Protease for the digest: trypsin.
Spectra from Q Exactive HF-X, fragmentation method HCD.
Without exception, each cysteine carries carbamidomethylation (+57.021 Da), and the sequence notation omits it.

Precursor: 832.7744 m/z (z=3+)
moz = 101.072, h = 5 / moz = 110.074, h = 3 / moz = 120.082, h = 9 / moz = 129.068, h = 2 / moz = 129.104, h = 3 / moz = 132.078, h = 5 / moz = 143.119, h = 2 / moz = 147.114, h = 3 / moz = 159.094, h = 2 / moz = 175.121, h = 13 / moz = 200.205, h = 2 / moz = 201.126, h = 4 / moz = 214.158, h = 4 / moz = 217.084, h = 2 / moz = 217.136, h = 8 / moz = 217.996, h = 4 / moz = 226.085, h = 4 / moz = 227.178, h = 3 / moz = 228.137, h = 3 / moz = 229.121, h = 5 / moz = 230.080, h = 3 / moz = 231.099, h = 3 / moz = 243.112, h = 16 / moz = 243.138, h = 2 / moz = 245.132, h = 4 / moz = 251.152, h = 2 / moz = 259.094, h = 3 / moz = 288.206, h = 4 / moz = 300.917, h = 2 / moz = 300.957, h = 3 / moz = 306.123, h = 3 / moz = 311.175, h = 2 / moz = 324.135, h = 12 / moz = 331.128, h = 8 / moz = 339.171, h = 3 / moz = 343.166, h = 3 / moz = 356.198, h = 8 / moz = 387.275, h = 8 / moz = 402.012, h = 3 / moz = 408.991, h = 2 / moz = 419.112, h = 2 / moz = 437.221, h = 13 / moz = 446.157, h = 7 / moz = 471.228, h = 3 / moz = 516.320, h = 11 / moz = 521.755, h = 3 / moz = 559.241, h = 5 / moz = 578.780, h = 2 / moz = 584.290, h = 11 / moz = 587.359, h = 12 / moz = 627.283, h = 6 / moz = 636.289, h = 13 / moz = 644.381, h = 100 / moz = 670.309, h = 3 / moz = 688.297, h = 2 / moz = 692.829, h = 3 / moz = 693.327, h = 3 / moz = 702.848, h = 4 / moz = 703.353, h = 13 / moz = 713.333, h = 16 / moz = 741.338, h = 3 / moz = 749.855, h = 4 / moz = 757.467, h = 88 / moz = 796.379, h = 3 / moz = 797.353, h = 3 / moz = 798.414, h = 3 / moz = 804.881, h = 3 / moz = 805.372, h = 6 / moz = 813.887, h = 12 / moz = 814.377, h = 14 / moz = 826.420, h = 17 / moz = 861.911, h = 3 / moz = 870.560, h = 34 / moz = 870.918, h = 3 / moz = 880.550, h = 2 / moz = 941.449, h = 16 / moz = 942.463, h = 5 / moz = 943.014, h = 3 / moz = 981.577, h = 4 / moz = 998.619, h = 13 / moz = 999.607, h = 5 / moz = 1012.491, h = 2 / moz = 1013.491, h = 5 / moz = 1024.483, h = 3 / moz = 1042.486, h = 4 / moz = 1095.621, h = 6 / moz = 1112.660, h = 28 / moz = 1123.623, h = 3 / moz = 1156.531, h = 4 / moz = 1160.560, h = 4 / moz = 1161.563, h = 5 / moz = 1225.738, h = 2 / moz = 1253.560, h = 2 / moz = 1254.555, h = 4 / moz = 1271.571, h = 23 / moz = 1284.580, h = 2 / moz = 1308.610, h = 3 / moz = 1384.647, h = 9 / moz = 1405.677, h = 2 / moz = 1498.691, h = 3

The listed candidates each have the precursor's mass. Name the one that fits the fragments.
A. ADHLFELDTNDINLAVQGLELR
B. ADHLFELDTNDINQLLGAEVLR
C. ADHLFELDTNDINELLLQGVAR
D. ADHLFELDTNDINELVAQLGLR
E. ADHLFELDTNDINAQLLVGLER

Selected: B, ADHLFELDTNDINQLLGAEVLR. The b and y ion matches total 23 for A, 27 for B, 23 for C, 24 for D and 21 for E.

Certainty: almost certain
Peak assignments: {"101.07": "imm. Q", "110.07": "imm. H", "120.08": "imm. F", "129.07": "GA internal", "175.12": "y1+", "201.13": "LD-CO internal", "217.08": "DT internal", "227.18": "LL internal", "228.14": "IN internal", "229.12": "LD internal", "230.08": "ND internal", "243.11": "NQ internal", "243.14": "EL internal", "251.15": "HL internal", "288.21": "y2+", "306.12": "b3-H2O+", "324.14": "b3+", "331.13": "DTN internal", "343.17": "NDI internal", "356.20": "INQ internal", "387.28": "y3+", "437.22": "b4+", "446.16": "DTND internal", "471.23": "b8++", "516.32": "y4+", "521.76": "b9++", "578.78": "b10++", "584.29": "b5+", "587.36": "y5+", "627.28": "b11-H2O++", "636.29": "b11++", "644.38": "y6+", "692.83": "b12++", "693.33": "b12++ isotope", "713.33": "b6+", "741.34": "b13-NH3++", "749.86": "b13++", "757.47": "y7+", "804.88": "b14-H2O++", "805.37": "b14-NH3++", "813.89": "b14++", "826.42": "b7+", "861.91": "b15-NH3++", "870.56": "y8+", "941.45": "b8+", "981.58": "y9-NH3+", "998.62": "y9+", "1024.48": "b9-H2O+", "1042.49": "b9+", "1095.62": "y10-NH3+", "1112.66": "y10+", "1156.53": "b10+", "1225.74": "y11+", "1253.56": "b11-H2O+", "1254.56": "b11-NH3+", "1271.57": "b11+", "1384.65": "b12+", "1498.69": "b13+"}